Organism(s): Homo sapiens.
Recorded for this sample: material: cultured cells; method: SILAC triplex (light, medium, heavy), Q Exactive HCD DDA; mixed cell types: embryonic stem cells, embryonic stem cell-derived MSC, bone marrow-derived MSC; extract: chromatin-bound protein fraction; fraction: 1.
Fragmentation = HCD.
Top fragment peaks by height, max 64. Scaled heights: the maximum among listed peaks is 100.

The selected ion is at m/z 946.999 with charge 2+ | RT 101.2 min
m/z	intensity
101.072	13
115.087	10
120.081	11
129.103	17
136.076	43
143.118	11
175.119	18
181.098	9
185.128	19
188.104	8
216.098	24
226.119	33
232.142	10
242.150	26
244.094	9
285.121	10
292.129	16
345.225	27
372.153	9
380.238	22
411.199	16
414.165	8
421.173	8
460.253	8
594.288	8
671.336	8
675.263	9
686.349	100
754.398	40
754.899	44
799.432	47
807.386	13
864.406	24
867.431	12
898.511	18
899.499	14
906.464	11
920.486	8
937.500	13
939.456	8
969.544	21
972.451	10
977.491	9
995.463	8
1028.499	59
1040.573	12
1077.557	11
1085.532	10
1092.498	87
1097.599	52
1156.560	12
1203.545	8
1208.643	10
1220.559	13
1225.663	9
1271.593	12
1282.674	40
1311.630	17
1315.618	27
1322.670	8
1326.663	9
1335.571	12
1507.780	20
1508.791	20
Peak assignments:
ion	m/z
y6	686.349
y11	1097.599
y7	799.432
y15^2+i	754.899
y13	1282.674
y15^2	754.398
y3	345.225
internal AAV	242.150
y9	969.544
y15+i	1508.791
y15	1507.780
b2	185.128
y1	175.119
y8	898.511
internal PQGQ	411.199
immonium Q	101.072
y10	1040.573
y12-NH3	1208.643
y2	232.142
y12	1225.663
b11-H2O	977.491
y4	460.253
b6-NH3	594.288
Peptide matches: {"LASNPQGQGAAVLPEDLGR": 0.99}
PTMs: none; Elemental formula: C80H133N25O28; Calculated monoisotopic mass: 1891.9752 Da; Bond coverage: 14 of 18; Protein match: RNA 3'-terminal phosphate cyclase-like protein (RCL1, Q9Y2P8); Organism: Homo sapiens; Observed mass: 1891.983 Da